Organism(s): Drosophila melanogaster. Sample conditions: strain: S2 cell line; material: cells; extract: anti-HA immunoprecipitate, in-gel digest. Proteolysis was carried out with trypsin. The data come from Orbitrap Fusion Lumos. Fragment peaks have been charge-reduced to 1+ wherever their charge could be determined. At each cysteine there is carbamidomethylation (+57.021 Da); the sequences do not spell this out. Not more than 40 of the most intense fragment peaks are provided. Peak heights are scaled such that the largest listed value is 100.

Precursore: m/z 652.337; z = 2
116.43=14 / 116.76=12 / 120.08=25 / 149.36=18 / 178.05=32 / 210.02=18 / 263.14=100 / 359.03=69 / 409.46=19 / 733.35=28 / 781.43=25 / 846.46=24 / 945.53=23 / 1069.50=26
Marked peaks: y6 at 733.35, y7 at 846.46, y8 at 945.53
First choice: ETQVLCLSPTR (prob. 0.90)
Chemical formula: C54H94N16O19S
Theoretical neutral mass: 1302.6602 Da
Intensity explained: 17%
Backbone bonds with an ion: 3 of 10
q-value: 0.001
Protein match: Eukaryotic initiation factor 4A-III (CG7483, Q9VHS8)
Species: Drosophila melanogaster
Order taken from the database: E1-Q3, C6-R11